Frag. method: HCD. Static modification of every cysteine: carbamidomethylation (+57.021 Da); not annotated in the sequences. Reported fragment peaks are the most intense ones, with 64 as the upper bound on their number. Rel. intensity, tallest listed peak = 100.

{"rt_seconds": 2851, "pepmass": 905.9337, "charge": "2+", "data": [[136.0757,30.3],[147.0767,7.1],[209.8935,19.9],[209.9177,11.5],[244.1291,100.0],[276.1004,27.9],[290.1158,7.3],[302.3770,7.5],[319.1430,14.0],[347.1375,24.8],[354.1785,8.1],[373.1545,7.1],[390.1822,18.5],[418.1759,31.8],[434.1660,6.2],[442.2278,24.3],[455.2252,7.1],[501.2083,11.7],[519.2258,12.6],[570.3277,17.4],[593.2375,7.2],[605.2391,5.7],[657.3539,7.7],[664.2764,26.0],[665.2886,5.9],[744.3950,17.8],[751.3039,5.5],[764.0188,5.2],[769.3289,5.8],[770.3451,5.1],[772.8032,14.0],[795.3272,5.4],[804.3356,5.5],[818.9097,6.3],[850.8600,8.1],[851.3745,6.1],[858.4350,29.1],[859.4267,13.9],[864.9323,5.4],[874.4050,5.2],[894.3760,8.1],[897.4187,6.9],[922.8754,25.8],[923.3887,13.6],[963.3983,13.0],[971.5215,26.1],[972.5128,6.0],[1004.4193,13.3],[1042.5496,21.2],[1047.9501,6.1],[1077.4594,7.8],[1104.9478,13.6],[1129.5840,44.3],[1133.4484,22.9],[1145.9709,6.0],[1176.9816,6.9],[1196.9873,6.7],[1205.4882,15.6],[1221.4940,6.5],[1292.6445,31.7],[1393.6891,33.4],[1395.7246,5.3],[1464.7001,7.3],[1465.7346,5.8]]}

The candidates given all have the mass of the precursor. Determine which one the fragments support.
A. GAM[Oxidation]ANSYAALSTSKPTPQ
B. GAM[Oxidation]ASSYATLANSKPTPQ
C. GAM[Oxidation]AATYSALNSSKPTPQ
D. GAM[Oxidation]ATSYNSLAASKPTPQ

C

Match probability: 99%
Peak assignments: immonium Y 136.0757; y1 147.0767; y2 244.1291; b3 276.1004; internal AM[Oxidation]A 290.1158; a4 319.1430; b4 347.1375; b5-64 354.1785; a5 390.1822; b5 418.1759; y4 442.2278; b6-64 455.2252; b6-18 501.2083; b6 519.2258; y5 570.3277; y6 657.3539; b7-18 664.2764; y7 744.3950; b8-18 751.3039; b8 769.3289; y8 858.4350; p-17(2+) 897.4187; y9 971.5215; y10 1042.5496; y11 1129.5840; y12 1292.6445; y13 1393.6891